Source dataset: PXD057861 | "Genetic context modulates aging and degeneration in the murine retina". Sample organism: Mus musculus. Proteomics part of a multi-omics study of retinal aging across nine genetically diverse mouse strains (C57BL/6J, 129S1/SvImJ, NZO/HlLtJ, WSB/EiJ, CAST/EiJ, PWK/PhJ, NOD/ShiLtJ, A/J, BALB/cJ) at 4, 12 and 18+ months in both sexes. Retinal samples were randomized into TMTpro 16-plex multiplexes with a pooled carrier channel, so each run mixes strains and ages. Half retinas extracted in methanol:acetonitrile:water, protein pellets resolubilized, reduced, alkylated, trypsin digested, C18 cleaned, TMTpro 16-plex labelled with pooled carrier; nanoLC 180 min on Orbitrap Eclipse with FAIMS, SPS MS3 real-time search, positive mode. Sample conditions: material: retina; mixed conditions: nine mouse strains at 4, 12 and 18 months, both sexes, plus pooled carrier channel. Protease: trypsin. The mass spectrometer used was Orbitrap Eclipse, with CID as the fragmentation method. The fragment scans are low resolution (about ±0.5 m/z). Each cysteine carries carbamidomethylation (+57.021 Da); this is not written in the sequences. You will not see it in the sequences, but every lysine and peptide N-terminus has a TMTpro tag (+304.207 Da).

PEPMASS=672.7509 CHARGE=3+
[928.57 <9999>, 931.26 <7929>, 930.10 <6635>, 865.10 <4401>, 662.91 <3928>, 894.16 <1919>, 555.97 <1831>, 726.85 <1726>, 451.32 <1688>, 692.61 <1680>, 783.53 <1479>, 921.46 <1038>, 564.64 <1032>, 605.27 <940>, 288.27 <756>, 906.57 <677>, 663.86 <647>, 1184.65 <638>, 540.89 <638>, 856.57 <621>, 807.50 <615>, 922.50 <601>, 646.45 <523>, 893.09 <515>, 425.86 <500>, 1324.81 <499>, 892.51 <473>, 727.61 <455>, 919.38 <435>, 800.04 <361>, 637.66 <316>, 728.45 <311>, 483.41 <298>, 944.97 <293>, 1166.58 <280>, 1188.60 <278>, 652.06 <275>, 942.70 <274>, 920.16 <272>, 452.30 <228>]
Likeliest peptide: LKMEVDQLK (almost certain, 99%)
Mods: only the fixed ones | Chemical formula: C72[13C]21H161N15[15N]6O24S | Calculated mass: 2015.2271 Da | Precursor error: +1.9 ppm | Intensity explained: 28% | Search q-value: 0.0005 | From protein: Guanine nucleotide-binding protein G(T) subunit gamma-T1 (Gngt1, Q61012) | Species: Mus musculus | Stretches of unproven order: M3-E4
Fragment annotation: b2++ at 425.86, y1 at 451.32, y1 13C at 452.30, b4++ at 555.97, b5++ at 605.27, b6++ at 662.91, y3 at 692.61, b7++ at 726.85, b8++ at 783.53, y8++ at 800.04, y4 at 807.50, y5 at 906.57, y7 at 1166.58, b6 at 1324.81